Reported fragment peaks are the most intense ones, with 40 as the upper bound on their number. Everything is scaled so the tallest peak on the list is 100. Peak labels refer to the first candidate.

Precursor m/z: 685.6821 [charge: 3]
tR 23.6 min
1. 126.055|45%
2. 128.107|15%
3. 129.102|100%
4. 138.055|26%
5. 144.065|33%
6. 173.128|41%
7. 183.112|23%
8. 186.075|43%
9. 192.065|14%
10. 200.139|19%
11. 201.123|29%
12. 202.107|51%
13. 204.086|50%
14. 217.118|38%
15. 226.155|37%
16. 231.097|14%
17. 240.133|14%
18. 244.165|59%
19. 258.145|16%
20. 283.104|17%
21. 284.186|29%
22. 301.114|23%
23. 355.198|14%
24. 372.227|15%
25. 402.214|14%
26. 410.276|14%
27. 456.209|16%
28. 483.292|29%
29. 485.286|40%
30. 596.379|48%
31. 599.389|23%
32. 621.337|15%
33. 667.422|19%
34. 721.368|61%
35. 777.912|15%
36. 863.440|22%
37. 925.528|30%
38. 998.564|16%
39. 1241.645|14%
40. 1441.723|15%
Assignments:
244.165,y2 +PK
372.227,y3 +Q
599.389,y5 +KV
998.564,y9
1241.645,y11 +NE
621.337,y11^2
1441.723,y13 +AE
721.368,y13^2
777.912,y14^2 +I
863.440,y16^2 +GN
201.123,b2 +VT
129.102,y1-H2O
226.155,y2-H2O
355.198,y3-NH3
183.112,b2-H2O
173.128,a2
283.104,EGN-H2O internal
301.114,EGN internal
Best match: VTEGNIAENEDNAVKVQPK
Match probability: 0.99
Modified residues: none
Precursor mass error: -1.7 ppm

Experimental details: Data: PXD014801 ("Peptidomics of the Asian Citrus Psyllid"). Source organism: Diaphorina citri. The samples were not digested with a protease. Analysis was carried out on Orbitrap Fusion Lumos.